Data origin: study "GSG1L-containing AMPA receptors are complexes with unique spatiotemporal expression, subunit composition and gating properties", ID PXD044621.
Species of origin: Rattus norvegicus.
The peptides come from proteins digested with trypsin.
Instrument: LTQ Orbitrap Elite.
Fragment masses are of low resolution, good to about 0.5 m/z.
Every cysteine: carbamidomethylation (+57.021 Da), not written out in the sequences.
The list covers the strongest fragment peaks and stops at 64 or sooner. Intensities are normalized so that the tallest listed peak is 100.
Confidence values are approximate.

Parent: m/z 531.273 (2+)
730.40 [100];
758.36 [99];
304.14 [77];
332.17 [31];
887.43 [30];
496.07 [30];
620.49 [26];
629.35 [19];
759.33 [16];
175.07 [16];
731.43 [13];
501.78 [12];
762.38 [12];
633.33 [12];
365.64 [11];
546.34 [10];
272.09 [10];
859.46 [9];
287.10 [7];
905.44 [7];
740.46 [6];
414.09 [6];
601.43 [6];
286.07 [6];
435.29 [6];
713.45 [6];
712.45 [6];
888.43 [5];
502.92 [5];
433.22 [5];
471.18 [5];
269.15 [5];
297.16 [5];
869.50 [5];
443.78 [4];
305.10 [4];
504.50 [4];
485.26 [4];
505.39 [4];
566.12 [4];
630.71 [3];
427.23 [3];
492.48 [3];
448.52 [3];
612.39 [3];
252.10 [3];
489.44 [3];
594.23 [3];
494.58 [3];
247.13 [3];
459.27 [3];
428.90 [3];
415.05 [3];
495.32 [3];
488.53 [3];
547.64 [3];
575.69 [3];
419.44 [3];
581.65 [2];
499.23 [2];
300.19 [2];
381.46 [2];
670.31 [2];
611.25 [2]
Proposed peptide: (+27.99)-FRPSLEER, probability 0.90
Modified residues: formylation on the N-terminus
Formula: C46H72N14O15
Share of listed intensity explained: 69%
Backbone bonds with an ion: 7 of 7
Measured neutral mass: 1060.531 Da
Marked peaks: 175.07: y1; 287.10: y2-NH3; 304.14: y2 or a2; 332.17: b2; 365.64: y6 2+; 433.22: y3; 443.78: y7 2+; 499.23: b4-NH3; 546.34: y4; 611.25: b5-H2O; 612.39: b5-NH3; 629.35: b5; 633.33: y5; 712.45: y6-H2O; 713.45: y6-NH3; 730.40: y6; 731.43: y6 iso1; 740.46: b6-H2O; 758.36: b6; 759.33: b6 iso1; 859.46: a7; 887.43: b7; 888.43: b7 iso1